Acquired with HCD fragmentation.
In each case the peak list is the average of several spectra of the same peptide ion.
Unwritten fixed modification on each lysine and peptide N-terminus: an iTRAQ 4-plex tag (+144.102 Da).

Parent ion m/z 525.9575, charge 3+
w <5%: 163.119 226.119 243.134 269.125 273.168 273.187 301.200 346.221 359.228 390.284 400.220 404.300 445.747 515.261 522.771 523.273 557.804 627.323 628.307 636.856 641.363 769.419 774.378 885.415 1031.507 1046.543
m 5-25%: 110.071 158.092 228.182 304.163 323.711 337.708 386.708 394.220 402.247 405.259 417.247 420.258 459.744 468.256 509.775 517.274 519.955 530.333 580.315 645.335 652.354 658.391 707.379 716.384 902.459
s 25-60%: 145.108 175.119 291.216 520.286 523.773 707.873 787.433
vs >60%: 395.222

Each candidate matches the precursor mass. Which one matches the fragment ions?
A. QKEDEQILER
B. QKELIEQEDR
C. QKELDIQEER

Option A, QKEDEQILER. Per candidate, the matched b and y ions number 19 for A, 7 for B and 9 for C.

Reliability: confident
Matched peaks: 175.12 is y1; 304.16 is y2; 417.25 is y3; 530.33 is y4; 658.39 is y5; 787.43 is y6; 394.22 is y6^2+; 902.46 is y7; 1031.51 is y8; 652.35 is y9^2+; 273.17 is b1; 273.19 is b2^2+; 337.71 is b3^2+; 395.22 is b4^2+; 459.74 is b5^2+; 1046.54 is b6; 523.77 is b6^2+; 580.32 is b7^2+; 636.86 is b8^2+; 158.09 is y1-NH3; 400.22 is y3-NH3; 641.36 is y5-NH3; 769.42 is y6-H2O; 386.71 is b4-NH3^2+; 515.26 is b6-NH3^2+; 519.96 is precursor-H2O^3+; 520.29 is precursor-NH3^3+; 243.13 is int LE; 402.25 is int KE; 517.27 is int KED; 145.11 is cleaved tag